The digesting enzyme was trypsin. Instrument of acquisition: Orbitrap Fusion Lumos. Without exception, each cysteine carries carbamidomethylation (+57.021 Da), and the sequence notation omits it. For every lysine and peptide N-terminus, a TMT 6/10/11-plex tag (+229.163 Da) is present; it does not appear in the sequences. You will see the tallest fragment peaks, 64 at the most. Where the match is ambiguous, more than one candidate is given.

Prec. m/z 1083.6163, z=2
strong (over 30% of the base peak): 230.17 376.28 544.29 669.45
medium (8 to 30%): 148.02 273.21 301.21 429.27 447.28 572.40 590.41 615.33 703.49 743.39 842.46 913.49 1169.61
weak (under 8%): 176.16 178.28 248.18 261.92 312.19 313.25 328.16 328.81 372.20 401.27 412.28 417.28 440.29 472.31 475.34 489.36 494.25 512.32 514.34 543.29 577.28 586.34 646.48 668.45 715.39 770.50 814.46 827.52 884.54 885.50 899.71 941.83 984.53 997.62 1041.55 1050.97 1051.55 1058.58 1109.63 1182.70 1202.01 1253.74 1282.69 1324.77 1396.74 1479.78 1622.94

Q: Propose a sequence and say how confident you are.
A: AQN(+0.98)AQVAAGQLGGTPPVK 0.99

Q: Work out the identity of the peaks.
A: y1 = 376.28; y2 = 475.34; y3 = 572.40; y4 = 669.45; y5 = 770.50; y6 = 827.52; y7 = 884.54; y8 = 997.62; y10 = 1182.70; y11 = 1253.74; y12 = 1324.77; y15 = 1622.94; b1 = 301.21; b2 = 429.27; b3 = 544.29; b4 = 615.33; b5 = 743.39; b6 = 842.46; b7 = 913.49; b8 = 984.53; b9 = 1041.55; b10 = 1169.61; b11 = 1282.69; b13 = 1396.74; b14-H2O = 1479.78; a1 = 273.21; a2 = 401.27; a5 = 715.39; a6 = 814.46; a7 = 885.50; internal AAGQ = 328.16; cleaved tag = 230.17

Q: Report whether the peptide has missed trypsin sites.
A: Zero.

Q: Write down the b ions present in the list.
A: b1, b2, b3, b4, b5, b6, b7, b8, b9, b10, b11 and b13.

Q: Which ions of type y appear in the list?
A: y1, y2, y3, y4, y5, y6, y7, y8, y10, y11, y12 and y15.

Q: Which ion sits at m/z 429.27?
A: m/z 429.27 is assigned as b2, that is, the first 2 residues (AQ), charge 1+.